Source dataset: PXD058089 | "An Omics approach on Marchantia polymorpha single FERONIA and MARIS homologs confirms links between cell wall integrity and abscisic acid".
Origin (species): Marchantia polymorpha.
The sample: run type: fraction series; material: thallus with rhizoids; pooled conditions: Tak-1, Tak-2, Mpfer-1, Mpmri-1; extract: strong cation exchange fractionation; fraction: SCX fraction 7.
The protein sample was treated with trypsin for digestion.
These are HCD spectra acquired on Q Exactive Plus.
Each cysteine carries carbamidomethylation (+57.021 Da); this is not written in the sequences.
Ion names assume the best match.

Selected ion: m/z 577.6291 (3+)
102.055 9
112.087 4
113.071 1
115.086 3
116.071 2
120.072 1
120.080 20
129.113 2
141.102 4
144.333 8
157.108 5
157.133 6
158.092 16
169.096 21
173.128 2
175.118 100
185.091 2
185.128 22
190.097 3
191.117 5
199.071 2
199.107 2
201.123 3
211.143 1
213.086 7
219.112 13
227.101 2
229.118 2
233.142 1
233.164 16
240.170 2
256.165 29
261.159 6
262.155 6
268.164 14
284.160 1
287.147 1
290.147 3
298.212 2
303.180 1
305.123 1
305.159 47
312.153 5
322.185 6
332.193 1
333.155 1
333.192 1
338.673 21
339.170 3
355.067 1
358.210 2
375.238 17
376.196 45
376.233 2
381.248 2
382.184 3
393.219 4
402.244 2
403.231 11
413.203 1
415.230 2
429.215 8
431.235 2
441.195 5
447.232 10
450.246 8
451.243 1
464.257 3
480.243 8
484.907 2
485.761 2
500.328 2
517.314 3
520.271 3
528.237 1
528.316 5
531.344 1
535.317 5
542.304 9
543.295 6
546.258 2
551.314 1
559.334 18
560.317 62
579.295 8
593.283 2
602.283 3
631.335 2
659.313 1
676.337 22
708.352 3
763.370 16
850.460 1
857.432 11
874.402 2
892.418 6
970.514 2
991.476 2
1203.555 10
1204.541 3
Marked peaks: y1 +R (175.118), y2 +Q (303.180), y3 +F (450.246), y4^2 +E (290.147), y5 +P (676.337), y5^2 (338.673), y6 +S (763.370), y6^2 (382.184), y7 +E (892.418), y8 +V (991.476), y10 +PD (1203.555), y10^2 (602.283), b2 +IF (261.159), b3 +P (358.210), b5 +AV (528.316), y1-18 (157.108), y1-17 (158.092), y5-17 (659.313), y7-18 (874.402), y10-18^2 (593.283), a2 (233.164), PAV internal (268.164), VPD internal (312.153), VESP internal (413.203), FPAV internal (415.230), PDVE internal (441.195), PAVPD internal (480.243), imm(E) (102.055), imm(R-17) (112.087), imm(F) (120.080), imm(R) (129.113)
Best candidate: IFPAVPDVESPEFQR
P(correct): 0.99
Molecular formula: C80H119N19O24 | Calculated mass: 1729.8675 Da | Share of listed intensity explained: 41% | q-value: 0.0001 | From protein: magnesium-protoporphyrin IX monomethyl ester (oxidative) cyclase (AXG93_3884s1390, A0A176WAM2) | Residues: 336-350 | Order not fixed by the main ion series: I1-F2, A4-V5, P6-D7
Probably co-isolated: IALPEDLLDR [z=2] - b2 (185.128), b3 (298.212), y3 (403.231), y5 (631.335), y7 (857.432), y8 (970.514)